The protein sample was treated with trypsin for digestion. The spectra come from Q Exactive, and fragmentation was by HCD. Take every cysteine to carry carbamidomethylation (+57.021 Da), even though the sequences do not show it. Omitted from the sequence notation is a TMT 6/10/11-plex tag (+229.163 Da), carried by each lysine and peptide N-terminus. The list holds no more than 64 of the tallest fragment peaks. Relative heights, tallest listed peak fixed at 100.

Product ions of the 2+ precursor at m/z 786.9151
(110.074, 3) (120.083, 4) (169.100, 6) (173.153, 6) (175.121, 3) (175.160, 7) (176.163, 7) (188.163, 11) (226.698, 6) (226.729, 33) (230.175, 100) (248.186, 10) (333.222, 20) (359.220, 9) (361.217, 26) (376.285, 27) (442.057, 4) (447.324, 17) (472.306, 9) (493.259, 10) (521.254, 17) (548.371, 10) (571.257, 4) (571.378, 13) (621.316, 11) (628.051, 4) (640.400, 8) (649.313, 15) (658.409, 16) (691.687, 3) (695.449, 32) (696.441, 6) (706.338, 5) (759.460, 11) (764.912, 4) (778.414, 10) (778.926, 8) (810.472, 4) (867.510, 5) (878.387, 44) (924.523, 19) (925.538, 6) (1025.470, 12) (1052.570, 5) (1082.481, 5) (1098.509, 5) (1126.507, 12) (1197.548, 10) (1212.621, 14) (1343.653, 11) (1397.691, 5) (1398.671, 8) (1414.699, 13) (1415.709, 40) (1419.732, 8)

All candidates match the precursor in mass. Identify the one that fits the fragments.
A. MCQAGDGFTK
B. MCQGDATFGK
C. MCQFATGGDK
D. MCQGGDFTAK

MCQGGDFTAK, option D. Compare the matched b and y ions: 8 for A, 10 for B, 10 for C and 17 for D.

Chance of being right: 99%
What each peak is:
376.29 → y1
447.32 → y2
548.37 → y3
695.45 → y4
810.47 → y5
867.51 → y6
924.52 → y7
1052.57 → y8
1212.62 → y9
361.22 → b1
521.25 → b2
649.31 → b3
706.34 → b4
878.39 → b6
1025.47 → b7
1126.51 → b8
1197.55 → b9
333.22 → a1
493.26 → a2
621.32 → a3
1098.51 → a8
778.41 → precursor-NH3++
120.08 → imm(F)
230.18 → whole tag
696.44 → y4 M+1
778.93 → precursor-NH3++ M+1
925.54 → y7 M+1